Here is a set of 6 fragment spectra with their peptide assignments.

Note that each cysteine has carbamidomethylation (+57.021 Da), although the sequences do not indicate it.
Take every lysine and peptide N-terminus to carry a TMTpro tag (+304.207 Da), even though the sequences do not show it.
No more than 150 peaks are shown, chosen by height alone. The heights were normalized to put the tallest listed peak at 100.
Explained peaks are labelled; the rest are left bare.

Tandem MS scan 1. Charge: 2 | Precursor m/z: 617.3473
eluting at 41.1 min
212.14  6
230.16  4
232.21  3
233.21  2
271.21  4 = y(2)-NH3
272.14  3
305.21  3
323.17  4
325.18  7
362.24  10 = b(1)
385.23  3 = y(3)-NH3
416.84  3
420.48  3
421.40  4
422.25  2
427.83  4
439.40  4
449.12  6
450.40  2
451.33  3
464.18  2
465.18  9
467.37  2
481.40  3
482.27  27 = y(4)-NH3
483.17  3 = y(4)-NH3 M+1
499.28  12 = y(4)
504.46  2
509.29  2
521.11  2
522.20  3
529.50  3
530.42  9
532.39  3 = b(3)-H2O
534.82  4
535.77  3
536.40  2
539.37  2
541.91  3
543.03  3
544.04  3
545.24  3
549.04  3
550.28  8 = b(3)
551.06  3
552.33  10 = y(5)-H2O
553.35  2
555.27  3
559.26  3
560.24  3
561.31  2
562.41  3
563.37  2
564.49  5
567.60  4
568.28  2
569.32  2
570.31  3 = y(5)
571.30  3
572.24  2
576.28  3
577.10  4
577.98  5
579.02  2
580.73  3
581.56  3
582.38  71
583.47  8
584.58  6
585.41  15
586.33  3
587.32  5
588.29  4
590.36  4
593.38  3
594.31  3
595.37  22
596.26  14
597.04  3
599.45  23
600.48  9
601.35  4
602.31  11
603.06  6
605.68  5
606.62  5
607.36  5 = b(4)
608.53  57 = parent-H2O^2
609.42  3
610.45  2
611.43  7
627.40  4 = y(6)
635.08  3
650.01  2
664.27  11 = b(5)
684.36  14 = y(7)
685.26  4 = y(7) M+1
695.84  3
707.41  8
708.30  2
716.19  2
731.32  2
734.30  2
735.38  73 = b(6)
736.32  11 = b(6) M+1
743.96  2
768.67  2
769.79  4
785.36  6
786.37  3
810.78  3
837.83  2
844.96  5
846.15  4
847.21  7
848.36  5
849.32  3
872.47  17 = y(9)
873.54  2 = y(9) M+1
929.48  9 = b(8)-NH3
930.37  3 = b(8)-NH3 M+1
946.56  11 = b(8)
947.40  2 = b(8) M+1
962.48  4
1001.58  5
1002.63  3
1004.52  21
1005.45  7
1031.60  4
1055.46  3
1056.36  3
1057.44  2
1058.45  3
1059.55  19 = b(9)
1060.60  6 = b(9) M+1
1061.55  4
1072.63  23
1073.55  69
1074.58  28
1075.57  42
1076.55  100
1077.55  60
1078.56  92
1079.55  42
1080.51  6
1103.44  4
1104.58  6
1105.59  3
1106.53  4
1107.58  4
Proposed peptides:
* GSTGGAPNLR | 99%

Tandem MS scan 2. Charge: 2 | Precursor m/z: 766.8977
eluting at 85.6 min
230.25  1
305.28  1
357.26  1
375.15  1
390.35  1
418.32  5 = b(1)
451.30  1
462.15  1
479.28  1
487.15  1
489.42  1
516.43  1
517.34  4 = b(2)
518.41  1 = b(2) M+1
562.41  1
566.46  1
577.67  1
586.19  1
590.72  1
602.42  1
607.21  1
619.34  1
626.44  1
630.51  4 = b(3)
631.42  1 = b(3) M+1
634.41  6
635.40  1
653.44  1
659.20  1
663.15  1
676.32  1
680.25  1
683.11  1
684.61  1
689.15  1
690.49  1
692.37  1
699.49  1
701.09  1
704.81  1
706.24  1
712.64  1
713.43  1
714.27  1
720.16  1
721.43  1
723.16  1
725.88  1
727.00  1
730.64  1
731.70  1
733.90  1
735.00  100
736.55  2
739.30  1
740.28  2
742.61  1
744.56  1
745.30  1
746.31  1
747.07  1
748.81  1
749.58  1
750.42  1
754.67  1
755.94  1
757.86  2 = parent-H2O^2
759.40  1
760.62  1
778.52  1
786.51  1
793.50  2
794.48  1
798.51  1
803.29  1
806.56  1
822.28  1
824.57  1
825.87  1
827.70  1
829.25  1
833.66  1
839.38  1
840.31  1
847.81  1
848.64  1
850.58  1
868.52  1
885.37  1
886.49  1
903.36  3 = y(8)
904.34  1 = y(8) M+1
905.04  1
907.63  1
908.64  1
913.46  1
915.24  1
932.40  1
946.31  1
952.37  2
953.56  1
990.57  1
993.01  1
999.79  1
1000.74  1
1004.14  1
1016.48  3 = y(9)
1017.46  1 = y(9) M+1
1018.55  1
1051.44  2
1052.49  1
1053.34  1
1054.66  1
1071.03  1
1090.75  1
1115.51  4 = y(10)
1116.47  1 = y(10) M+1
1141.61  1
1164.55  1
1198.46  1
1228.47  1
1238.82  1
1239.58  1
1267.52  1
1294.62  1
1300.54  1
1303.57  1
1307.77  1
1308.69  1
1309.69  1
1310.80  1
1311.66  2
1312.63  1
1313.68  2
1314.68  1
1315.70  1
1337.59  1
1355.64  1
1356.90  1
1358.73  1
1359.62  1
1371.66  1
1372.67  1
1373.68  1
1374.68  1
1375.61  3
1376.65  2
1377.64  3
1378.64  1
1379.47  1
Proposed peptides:
* LVIYGGM(+15.99)SGCR | 90%

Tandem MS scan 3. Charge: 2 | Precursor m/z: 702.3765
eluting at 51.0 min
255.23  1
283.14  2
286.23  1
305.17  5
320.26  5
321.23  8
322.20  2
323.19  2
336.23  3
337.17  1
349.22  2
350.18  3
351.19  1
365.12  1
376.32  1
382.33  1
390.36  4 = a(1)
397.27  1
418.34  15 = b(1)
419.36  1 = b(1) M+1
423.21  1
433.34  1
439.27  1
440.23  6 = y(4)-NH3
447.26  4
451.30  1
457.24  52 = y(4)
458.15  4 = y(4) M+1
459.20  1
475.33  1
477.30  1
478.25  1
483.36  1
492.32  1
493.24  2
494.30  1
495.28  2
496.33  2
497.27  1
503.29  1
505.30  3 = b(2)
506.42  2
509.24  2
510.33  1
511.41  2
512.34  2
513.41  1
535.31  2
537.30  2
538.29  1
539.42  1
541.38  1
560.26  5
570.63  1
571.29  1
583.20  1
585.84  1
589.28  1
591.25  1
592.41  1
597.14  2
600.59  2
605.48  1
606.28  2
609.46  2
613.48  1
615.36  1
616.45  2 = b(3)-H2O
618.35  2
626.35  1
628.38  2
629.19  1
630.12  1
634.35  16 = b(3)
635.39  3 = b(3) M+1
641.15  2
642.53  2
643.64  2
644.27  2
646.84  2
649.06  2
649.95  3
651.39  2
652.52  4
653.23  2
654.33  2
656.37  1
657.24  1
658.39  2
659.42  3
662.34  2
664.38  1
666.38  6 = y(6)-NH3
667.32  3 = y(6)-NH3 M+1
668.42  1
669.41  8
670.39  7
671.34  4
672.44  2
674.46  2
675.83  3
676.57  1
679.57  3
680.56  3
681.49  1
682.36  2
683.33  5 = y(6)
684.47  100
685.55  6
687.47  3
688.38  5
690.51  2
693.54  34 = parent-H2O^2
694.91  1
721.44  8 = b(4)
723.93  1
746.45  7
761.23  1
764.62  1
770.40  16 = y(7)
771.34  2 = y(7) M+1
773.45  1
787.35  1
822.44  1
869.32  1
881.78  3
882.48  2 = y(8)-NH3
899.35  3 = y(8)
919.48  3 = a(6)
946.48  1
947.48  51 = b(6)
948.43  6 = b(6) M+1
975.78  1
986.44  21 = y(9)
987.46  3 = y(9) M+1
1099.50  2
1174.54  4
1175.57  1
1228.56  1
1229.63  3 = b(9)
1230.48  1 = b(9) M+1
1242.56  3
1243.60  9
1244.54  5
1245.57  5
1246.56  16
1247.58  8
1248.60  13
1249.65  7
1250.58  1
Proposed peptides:
* ISESPEPGQR | 99%

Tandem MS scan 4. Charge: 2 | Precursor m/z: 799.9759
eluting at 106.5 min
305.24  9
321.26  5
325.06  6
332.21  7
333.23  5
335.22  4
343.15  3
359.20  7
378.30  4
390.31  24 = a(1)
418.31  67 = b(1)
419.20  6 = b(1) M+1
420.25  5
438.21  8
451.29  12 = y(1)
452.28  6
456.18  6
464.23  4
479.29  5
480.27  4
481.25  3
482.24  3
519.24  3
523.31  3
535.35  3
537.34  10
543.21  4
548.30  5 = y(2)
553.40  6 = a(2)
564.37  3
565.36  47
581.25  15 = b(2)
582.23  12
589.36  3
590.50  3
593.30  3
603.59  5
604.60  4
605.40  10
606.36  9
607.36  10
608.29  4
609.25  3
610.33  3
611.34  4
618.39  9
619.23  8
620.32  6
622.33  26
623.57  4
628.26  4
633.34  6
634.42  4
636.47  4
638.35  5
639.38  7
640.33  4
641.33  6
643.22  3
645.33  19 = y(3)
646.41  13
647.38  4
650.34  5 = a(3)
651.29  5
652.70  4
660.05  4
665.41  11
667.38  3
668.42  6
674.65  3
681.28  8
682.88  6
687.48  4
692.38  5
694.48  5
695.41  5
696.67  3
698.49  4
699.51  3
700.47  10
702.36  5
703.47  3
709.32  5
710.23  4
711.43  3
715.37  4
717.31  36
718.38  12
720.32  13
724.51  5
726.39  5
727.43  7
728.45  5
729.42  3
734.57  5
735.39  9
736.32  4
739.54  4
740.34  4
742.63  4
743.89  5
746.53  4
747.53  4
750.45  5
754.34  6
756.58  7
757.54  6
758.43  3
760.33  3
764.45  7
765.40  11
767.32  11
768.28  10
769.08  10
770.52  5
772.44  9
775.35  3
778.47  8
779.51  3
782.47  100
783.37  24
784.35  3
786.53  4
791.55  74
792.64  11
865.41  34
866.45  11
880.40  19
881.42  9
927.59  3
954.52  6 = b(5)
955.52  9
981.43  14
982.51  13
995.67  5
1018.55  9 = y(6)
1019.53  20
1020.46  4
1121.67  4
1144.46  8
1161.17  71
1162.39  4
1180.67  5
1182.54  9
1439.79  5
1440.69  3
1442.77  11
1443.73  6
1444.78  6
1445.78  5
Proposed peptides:
* LYPEFPPK | 95%

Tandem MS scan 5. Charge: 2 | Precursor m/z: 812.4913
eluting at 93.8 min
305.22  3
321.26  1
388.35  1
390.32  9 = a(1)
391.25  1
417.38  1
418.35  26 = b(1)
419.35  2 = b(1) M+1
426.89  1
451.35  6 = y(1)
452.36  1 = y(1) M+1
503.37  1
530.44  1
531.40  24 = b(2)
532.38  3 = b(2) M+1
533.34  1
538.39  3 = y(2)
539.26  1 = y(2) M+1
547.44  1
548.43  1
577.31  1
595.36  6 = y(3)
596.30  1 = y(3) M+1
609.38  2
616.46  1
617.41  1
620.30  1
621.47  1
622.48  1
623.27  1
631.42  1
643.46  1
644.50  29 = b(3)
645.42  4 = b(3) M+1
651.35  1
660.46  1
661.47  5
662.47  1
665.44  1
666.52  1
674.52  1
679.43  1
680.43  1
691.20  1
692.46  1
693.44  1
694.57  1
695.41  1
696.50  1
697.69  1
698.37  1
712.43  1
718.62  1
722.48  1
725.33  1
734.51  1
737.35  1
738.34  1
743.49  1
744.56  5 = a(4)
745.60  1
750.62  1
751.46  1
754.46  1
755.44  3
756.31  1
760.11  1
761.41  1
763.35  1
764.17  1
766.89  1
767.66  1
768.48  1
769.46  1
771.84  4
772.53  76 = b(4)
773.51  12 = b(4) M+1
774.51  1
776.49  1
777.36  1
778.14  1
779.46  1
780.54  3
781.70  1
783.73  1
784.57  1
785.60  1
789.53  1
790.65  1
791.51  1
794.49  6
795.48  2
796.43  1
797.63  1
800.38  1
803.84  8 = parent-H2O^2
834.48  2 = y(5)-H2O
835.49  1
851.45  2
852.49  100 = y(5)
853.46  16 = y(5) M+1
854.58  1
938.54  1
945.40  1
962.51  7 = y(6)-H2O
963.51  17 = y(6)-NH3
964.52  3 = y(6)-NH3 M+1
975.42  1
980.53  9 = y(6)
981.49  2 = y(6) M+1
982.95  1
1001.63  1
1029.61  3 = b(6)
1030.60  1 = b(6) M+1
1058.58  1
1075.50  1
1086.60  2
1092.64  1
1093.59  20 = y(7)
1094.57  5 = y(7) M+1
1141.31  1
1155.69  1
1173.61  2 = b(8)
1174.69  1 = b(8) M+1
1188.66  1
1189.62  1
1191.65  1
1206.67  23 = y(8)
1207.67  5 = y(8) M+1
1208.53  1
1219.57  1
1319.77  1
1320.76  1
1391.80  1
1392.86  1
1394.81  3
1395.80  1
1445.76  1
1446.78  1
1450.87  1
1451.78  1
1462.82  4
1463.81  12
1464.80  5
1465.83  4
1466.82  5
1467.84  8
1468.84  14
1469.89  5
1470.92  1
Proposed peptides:
* IILQPCGSK | 99%

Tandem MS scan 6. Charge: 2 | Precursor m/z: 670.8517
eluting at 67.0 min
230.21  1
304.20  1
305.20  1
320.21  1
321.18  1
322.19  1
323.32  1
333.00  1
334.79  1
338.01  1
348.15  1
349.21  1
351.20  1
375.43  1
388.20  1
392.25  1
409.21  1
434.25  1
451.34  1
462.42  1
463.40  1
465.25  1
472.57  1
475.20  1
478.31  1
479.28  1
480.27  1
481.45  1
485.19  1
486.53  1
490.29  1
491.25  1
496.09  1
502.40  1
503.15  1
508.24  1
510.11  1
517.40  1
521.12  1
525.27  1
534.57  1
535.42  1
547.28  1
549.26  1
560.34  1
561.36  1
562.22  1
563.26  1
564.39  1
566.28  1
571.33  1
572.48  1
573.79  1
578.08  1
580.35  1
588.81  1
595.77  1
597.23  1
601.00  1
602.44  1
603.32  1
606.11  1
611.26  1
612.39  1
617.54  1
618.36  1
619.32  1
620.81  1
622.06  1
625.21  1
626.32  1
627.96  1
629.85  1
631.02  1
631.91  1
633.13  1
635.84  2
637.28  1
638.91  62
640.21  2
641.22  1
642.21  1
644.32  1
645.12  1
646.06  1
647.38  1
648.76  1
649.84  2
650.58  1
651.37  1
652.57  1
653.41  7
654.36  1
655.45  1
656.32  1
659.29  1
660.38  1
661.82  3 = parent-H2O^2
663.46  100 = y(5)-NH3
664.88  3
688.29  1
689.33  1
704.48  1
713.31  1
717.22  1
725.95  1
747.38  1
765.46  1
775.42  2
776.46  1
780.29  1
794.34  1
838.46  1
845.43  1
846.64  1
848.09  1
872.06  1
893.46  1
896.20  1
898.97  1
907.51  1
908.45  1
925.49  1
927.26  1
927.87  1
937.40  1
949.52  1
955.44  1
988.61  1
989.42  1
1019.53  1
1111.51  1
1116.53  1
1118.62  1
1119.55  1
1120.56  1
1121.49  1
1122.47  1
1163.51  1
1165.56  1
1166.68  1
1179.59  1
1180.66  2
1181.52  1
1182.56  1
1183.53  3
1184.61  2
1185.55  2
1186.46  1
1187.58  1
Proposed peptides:
* EINNPM(+15.99)FR | 90%

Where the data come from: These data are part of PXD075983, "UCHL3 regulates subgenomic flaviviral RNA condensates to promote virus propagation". The biological source of the sample is Homo sapiens. Conditions of this sample: strain: HEK293; material: streptavidin pulldown of cell lysate; extract: biotinylated proteins (BASU proximity labelling, streptavidin enrichment); mixed conditions: ZIKV sfRNA-BoxB or control RNA motif, Zika virus or mock infection. Proteolysis: trypsin. MS/MS on Q Exactive HF, fragmentation by CID. Low-resolution MS/MS; allow 0.5 m/z on fragment masses.